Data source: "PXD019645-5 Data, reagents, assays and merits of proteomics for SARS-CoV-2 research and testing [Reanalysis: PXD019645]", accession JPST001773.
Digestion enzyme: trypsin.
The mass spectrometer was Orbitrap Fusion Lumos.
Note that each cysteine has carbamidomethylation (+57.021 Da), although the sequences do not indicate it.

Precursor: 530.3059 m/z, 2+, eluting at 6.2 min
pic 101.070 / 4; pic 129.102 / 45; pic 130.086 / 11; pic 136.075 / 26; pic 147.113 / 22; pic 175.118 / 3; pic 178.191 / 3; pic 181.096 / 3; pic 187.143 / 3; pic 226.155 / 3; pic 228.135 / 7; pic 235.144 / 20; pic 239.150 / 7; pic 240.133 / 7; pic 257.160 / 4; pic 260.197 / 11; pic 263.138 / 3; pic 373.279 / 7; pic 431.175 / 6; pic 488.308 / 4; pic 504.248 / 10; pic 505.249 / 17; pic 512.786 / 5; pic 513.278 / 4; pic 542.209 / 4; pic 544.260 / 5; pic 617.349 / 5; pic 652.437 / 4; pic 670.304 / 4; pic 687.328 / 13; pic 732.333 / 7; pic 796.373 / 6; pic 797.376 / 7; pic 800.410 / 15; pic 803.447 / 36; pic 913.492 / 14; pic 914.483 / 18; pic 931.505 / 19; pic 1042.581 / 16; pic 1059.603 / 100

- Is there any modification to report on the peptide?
  No, none.

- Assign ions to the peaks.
  m/z 147.113: y1 +K
m/z 260.197: y2 +L
m/z 373.279: y3 +I
m/z 488.308: y4 +D
m/z 617.349: y5 +E
m/z 803.447: y7 +SV
m/z 931.505: y8 +Q
m/z 257.160: b2 +KQ
m/z 687.328: b6
m/z 800.410: b7 +I
m/z 913.492: b8 +L
m/z 129.102: y1-18
m/z 130.086: y1-17
m/z 914.483: y8-17
m/z 239.150: b2-18
m/z 240.133: b2-17
m/z 670.304: b6-17
m/z 1059.603: precursor
m/z 431.175: int. SVED
m/z 101.070: immonium Q

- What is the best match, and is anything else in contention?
    KQSVEDILK | very strong

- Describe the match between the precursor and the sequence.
  With a calculated m/z of 530.3059, the error comes to +0.1 ppm.

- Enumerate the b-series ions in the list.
  b2, b6, b7 and b8.

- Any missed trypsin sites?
  1, located after K1.

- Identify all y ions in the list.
  y1, y2, y3, y4, y5, y7 and y8.